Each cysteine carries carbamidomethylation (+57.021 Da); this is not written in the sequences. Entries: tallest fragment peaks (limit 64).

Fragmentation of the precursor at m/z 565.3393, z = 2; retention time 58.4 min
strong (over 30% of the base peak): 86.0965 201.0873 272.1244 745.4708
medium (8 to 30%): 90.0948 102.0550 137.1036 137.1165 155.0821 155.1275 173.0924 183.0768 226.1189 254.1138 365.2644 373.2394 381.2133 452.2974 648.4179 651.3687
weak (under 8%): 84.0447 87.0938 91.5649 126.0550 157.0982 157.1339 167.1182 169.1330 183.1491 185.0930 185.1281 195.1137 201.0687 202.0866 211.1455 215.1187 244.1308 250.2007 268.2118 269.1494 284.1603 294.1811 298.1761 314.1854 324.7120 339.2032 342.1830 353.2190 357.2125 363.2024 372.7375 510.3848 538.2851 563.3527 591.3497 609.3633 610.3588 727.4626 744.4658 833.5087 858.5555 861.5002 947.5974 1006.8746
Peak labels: y1 +K[Label:13C(6)15N(2)] 155.1275; y2 +L 268.2118; y3 +P 365.2644; y4 +S 452.2974; y6 +PV 648.4179; y6^2 324.7120; y7 +P 745.4708; y7^2 373.2394; y8 +L 858.5555; b2 +EA 201.0873; b3 +A 272.1244; y1-H2O 137.1165; y2-H2O 250.2007; y7-H2O 727.4626; b2-H2O 183.0768; b3-H2O 254.1138; a1 102.0550; a2 173.0924; a3 244.1308; int. SP-CO 157.0982; int. AL-CO 157.1339; int. PP-CO 167.1182; int. LP-CO 183.1491; int. SP 185.0930; int. AL 185.1281; int. PP 195.1137; int. LP 211.1455; int. PVS 284.1603; int. PPV 294.1811; int. SPL 298.1761; int. AALP 353.2190; int. PPVS 381.2133; int. PPVSPL 591.3497; E-H2O immonium 84.0447; L/I immonium 86.0965
Peptide: EAALPPVSPLK[Label:13C(6)15N(2)], probability 0.99
Modifications: a heavy SILAC label on K11; Chemical formula: C46[13C]6H88N10[15N]2O15; Calculated monoisotopic mass: 1128.6634 Da; Error: +0.6 ppm; Explained intensity: 79%; Taxon: Homo sapiens

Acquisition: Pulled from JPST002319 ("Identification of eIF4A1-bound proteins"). Sample origin: Homo sapiens. Conditions of this sample: strain: HEK293; material: cells; extract: streptavidin pulldown; silac mix: light naive cells vs heavy SBP-tagged eIF4A1-expressing cells. Proteins were proteolysed with trypsin. Data were collected on Q Exactive.